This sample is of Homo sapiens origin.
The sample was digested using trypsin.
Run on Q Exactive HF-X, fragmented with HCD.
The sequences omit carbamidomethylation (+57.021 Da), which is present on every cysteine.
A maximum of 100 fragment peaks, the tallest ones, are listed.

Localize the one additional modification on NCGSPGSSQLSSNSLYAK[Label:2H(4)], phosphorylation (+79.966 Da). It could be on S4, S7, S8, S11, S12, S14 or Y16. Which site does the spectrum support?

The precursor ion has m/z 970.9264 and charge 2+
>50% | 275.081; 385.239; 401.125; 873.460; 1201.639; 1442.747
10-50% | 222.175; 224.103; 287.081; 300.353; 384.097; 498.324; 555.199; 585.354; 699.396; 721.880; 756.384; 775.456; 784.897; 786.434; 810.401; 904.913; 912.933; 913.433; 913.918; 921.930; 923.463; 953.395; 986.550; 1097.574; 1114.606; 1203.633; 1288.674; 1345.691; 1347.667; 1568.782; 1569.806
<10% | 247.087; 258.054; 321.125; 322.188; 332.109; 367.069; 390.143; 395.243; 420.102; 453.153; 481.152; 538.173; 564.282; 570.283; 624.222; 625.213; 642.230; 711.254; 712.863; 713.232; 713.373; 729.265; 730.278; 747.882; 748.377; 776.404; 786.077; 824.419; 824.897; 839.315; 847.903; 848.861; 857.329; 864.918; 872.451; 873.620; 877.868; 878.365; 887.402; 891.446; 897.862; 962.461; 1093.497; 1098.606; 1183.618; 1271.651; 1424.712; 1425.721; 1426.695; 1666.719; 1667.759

Fits S4, not S7: y(14) 2+ at 721.880, y(12) at 1288.674 and y(14) at 1442.747. Ion(s) y(14) 2+ at 721.880, y(11) at 1201.639 and y(14) at 1442.747: match for S4, no match for S8. y(8) at 873.460, y(11) at 1201.639 and y(14) at 1442.747 will fit S4 but will not fit S11. The peptide is NCGS[Phospho]PGSSQLSSNSLYAK[Label:2H(4)], with the modification on S4.

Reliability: confident, 99%
Peaks accounted for: y(2) 222.18 | a(2) 247.09 | b(2)-NH3 258.05 | b(2) 275.08 | y(3) 385.24 | b(4)-H3PO4 401.13 | y(4) 498.32 | b(6)-H3PO4 555.20 | y(5) 585.35 | b(7)-H3PO4 642.23 | y(6) 699.40 | y(14) 2+ 721.88 | b(8)-H3PO4 729.27 | y(15)-H3PO4 2+ 756.38 | y(16)-H3PO4 2+ 784.90 | y(7) 786.43 | b(9)-H3PO4 857.33 | y(17)-H3PO4 2+ 864.92 | y(8) 873.46 | p-H3PO4 2+ 921.93 | y(9) 986.55 | y(10)-NH3 1097.57 | y(10) 1114.61 | y(11)-H2O 1183.62 | y(11) 1201.64 | y(12)-NH3 1271.65 | y(12) 1288.67 | y(13) 1345.69 | y(14)-NH3 1425.72 | y(14) 1442.75 | y(16)-H3PO4 1568.78